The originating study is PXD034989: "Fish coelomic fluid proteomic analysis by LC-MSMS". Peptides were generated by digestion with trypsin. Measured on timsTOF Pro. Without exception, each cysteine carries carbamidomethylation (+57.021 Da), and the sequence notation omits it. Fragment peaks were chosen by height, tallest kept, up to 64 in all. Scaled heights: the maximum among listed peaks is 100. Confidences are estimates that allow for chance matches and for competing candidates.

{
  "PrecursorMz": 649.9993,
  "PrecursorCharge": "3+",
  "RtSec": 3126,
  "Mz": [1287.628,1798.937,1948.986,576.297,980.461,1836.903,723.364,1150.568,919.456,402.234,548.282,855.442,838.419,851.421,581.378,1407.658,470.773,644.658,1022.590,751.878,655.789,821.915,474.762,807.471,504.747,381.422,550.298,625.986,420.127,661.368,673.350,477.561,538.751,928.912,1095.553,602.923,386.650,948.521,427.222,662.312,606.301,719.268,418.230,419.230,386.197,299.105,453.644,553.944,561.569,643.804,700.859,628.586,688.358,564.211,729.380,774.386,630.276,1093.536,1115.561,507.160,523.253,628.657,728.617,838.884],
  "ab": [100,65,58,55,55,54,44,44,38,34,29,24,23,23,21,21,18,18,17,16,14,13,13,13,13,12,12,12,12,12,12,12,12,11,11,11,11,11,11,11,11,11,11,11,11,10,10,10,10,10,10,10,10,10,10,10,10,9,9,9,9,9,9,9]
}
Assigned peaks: y6 576.30, y7 723.36, y9 851.42, y10 980.46, y12 1150.57, y13 1287.63, y14 2+ 700.86
Possible identities:
* YPSLSLHGIEGAFSDVGAK	0.90
Modified residues: none
Molecular formula: C88H134N22O28
Calculated mass: 1946.9738 Da
Precursor error: +1.2 ppm
Share of listed intensity explained: 27%
Bonds covered: 7 of 18